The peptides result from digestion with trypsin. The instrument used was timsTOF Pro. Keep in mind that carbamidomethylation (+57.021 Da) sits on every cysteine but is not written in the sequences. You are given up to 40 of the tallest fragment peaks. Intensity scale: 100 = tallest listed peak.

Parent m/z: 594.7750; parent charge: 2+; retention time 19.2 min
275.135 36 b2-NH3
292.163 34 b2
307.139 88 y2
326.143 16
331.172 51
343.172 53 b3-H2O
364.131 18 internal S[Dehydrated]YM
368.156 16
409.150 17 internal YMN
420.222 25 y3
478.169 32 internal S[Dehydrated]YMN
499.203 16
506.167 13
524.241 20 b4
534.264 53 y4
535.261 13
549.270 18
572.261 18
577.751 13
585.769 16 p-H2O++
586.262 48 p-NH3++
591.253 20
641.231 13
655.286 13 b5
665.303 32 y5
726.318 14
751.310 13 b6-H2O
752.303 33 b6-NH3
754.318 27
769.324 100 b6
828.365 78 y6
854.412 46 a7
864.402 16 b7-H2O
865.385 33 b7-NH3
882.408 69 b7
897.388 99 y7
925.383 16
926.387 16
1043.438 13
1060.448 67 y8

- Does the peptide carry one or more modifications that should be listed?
  Yes; dehydration on S3.

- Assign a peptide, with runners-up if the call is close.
  KYS[Dehydrated]YMNICK
How sure: 90%